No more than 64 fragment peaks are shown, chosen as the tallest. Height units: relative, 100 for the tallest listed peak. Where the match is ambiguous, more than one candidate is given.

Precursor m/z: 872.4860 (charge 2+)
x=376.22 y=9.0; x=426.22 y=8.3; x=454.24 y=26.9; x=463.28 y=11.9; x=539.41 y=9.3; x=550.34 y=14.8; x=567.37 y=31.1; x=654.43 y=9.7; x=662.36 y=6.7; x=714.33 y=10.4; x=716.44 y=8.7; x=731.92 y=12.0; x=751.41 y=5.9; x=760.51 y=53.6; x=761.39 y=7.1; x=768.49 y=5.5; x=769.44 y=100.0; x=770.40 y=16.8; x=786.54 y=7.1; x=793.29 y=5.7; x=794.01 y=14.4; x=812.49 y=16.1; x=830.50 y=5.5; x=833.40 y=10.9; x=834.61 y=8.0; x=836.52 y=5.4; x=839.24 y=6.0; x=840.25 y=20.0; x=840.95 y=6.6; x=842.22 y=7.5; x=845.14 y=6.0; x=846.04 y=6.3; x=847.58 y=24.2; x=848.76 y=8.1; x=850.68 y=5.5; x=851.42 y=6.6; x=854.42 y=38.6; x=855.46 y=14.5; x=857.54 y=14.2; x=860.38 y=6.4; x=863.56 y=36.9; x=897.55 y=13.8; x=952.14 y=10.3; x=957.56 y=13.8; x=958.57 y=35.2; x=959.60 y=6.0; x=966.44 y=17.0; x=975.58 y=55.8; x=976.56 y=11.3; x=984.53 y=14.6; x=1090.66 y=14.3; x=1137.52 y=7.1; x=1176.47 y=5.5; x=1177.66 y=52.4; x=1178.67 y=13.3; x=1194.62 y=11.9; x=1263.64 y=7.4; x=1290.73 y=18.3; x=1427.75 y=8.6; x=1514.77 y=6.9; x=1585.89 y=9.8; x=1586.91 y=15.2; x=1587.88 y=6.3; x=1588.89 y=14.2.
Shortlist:
1. [+229.1629]-SHISDQSPLSSK[+229.1629], 99%
Explained intensity: 68%; Backbone bonds with an ion: 10 of 11; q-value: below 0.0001; Species: Homo sapiens; Measured neutral mass: 1742.957 Da; Residues the ladder does not order: P8-L9
Peaks accounted for: b(5) at 769.44, y(7) at 975.58, y(5) at 760.51, y(9) at 1177.66, prec-18^2 at 863.56, y(7)-17 at 958.57, b(3) at 567.37, b(2) at 454.24, y(6) at 847.58, y(10) at 1290.73, b(7)-18 at 966.44, b(5) 13C at 770.40, y(3) at 550.34, b(7) at 984.53, y(8) at 1090.66, y(7)-18 at 957.56, b(6) at 897.55, y(9) 13C at 1178.67, y(2) at 463.28, b(9) at 1194.62, y(7) 13C at 976.56, y(11)^2 at 714.33, b(4) at 654.43, a(3) at 539.41, y(1) at 376.22, y(11) at 1427.75, a(2) at 426.22, y(6) 13C at 848.76, b(10)-18 at 1263.64, y(5) 13C at 761.39, y(7)-17 13C at 959.60, b(5)-18 at 751.41, y(6)-17 at 830.50

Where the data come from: organism=Homo sapiens. Cleavage enzyme: trypsin. Measured on Orbitrap Fusion (CID). Fragment masses are of low resolution, good to about 0.5 m/z.